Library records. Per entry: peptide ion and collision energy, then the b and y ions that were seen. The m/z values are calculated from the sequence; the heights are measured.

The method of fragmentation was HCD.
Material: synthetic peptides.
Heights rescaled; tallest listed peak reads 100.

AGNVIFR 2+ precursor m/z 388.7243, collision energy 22
129.066 13 b2
175.119 8 y1
243.109 30 b3
267.674 1 y4++
322.187 39 y2
324.695 6 y5++
342.177 13 b4
353.206 1 y6++
435.271 100 y3
455.261 2 b5
534.340 33 y4
602.330 1 b6
648.383 26 y5
705.404 23 y6

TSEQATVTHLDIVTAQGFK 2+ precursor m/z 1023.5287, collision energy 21
147.113 7 y1
351.203 16 y3
446.188 10 b4
479.261 14 y4
517.225 18 b5
550.298 12 y5
618.273 15 b6
651.346 41 y6
717.341 24 b7
750.414 20 y7
765.420 18 y14++
800.938 9 y15++
818.389 14 b8
863.499 20 y8
864.968 26 y16++
876.942 12 b17++
929.489 20 y17++
955.448 16 b9
978.525 37 y9
1068.532 27 b10
1091.609 27 y10
1183.559 19 b11
1228.668 43 y11
1296.643 17 b12
1329.716 100 y12
1395.711 28 b13
1428.785 21 y13
1529.832 21 y14
1567.796 11 b15
1600.869 9 y15
1695.855 15 b16
1752.876 8 b17

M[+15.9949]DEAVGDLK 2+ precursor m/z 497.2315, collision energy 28
147.113 24 y1
260.197 100 y2
263.070 57 b2
375.224 8 y3
392.112 42 b3
432.245 87 y4
463.149 30 b4
531.314 54 y5
562.218 11 b5
602.351 78 y6
619.239 1 b6
731.393 55 y7
734.266 9 b7
846.420 38 y8

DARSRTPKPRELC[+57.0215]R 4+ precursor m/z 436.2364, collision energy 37
175.119 45 y1
187.071 7 b2
293.656 26 b5++
335.150 23 y2
343.172 7 b3
344.180 8 b6++
352.531 7 y8+++
389.223 6 b10+++
415.719 77 y6++
432.237 100 b11+++
438.247 7 y10+++
448.234 32 y3
456.754 14 b8++
467.258 29 y11+++
469.932 10 b12+++
479.766 15 y7++
505.281 11 b9++
523.276 15 b13+++
528.293 93 y8++
577.276 32 y4
578.816 23 y9++

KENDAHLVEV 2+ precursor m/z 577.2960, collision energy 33
118.086 4 y1
247.129 8 y2
258.145 2 b2
346.197 3 y3
348.159 100 b6++
372.188 2 b3
404.701 64 b7++
454.235 20 b8++
459.281 1 y4
487.215 7 b4
518.757 22 b9++
558.252 15 b5
596.340 2 y5
695.311 67 b6
782.404 1 y7
808.395 27 b7
896.447 3 y8
907.463 16 b8
1025.490 4 y9
1036.506 3 b9

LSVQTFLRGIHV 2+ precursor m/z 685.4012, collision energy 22
201.123 4 b2
255.145 55 y2
300.192 1 b3
368.229 1 y3
425.251 7 y4
428.250 5 b4
501.790 1 b9++
529.298 2 b5
535.809 12 y9++
558.332 1 b10++
581.352 7 y5
585.343 27 y10++
626.862 100 b11++
628.859 13 y11++
694.436 8 y6
841.504 6 y7
942.552 10 y8
945.552 4 b8
1002.573 1 b9
1070.611 6 y9
1115.657 30 b10
1169.679 1 y10

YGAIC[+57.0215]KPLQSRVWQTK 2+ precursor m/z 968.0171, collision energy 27
248.160 6 y2
292.129 24 b3
405.213 8 b4
562.298 8 y4
565.244 12 b5
693.339 10 b6
765.914 18 y12++
790.392 6 b7
822.456 14 y13++
844.440 15 b14++
857.975 8 y14++
886.485 8 y15++
894.964 18 b15++
903.476 8 b8
1242.695 100 y10
1370.790 21 y11
1373.736 8 b12
1530.821 12 y12
1559.815 5 b13

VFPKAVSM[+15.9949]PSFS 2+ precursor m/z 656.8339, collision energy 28
106.050 6 y1
247.144 81 b2
253.118 48 y2
340.150 5 y3
437.203 100 y4
438.736 13 b8++
530.778 14 b10++
533.766 73 y10++
543.329 9 b5
584.238 5 y5
604.313 4 b11++
607.300 3 y11++
642.397 19 b6
671.271 5 y6
729.429 9 b7
876.465 59 b8
969.471 3 y9
1060.550 17 b10
1066.524 67 y10

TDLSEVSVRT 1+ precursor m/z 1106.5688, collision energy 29
217.082 1 b2
276.167 3 y2
330.166 3 b3
375.235 2 y3
417.198 2 b4
462.267 4 y4
546.241 5 b5
561.336 17 y5
645.309 6 b6
690.378 2 y6
732.341 2 b7
777.410 3 y7
831.409 1 b8
890.494 100 y8
987.511 14 b9
1005.521 34 y9

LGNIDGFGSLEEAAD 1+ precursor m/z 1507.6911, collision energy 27
285.156 37 b3
513.267 34 b5
717.357 38 b7
774.378 49 b8
791.342 59 y8
861.410 67 b9
974.494 65 b10
995.432 42 y10
1103.537 78 b11
1232.579 89 b12
1303.616 100 b13
1374.654 69 b14

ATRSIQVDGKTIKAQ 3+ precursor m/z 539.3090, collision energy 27
147.076 93 y1
173.092 22 b2
218.114 22 y2
329.188 54 b6++
329.193 54 b3
346.208 19 y3
373.232 100 y7++
378.722 13 b7++
430.745 15 y8++
436.235 17 b8++
459.293 11 y4
529.309 47 b5
560.340 48 y5
579.317 20 b11++
635.859 31 b12++
644.367 9 y12++
657.368 72 b6
699.907 52 b13++
735.425 52 b14++
745.457 21 y7
756.436 33 b7
860.484 37 y8
871.463 97 b8
928.485 17 b9
959.552 12 y9

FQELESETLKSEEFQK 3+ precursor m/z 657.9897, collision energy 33
147.113 49 y1
275.171 19 y2
276.134 100 b2
405.177 28 b3
422.240 21 y3
448.230 4 y7++
504.772 4 y8++
518.261 3 b4
551.282 17 y4
555.295 13 y9++
603.306 26 b10++
619.817 7 y10++
647.304 4 b5
663.333 44 y11++
680.325 8 y5
727.854 44 y12++
767.357 53 y6
784.396 44 y13++
848.917 75 y14++
895.452 40 y7
912.947 7 y15++
1008.536 17 y8
1109.584 19 y9
1238.626 7 y10
1325.658 12 y11
1454.701 7 y12
1550.722 3 b13